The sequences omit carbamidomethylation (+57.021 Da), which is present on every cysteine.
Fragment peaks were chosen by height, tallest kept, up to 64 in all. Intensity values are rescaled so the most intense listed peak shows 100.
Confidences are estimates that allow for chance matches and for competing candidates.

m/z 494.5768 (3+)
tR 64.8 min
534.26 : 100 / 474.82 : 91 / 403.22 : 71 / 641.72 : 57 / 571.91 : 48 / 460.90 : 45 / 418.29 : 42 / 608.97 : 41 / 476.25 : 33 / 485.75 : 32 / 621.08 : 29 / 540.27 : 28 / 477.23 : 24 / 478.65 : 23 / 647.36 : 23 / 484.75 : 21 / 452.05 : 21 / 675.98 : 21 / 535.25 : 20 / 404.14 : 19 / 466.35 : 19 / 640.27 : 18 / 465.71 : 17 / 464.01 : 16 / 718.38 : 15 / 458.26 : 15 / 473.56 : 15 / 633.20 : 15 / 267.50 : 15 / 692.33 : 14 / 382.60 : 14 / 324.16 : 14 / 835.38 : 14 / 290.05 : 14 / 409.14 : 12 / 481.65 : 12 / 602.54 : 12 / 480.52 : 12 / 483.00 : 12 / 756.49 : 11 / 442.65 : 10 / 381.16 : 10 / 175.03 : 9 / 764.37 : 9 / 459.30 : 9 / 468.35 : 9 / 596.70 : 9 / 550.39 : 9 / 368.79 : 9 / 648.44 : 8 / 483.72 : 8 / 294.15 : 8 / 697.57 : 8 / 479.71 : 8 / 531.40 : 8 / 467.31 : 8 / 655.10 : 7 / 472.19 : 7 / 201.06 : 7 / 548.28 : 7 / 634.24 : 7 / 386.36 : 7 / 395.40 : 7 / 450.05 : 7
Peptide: MM(ox)KDLEALMLDR (confidence 75%); M(ox)MKDLEALMLDR (confidence 25%)
Same sequence; the site is what is uncertain.
Protein's organism: Mus musculus; Neutral mass: 1480.709 Da
Identified fragments for the first candidate:
y4	534.26
b8++	474.82
y3	403.22
b7++	418.29
b9++	540.27
y5	647.36
y11++	675.98
y4 isotope	535.25
y3 isotope	404.14
y6	718.38
b6++	382.60
b7	835.38
y2	290.05
y10++	602.54
y1	175.03
b6	764.37
b10++	596.70
y5 isotope	648.44
b9-H2O++	531.40

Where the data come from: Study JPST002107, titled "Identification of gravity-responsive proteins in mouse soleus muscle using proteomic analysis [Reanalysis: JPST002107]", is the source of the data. Sample from Mus musculus. The protein sample was treated with trypsin for digestion. Instrument: LTQ Orbitrap Elite; fragmentation: CID. Fragment m/z values are accurate only to about 0.5.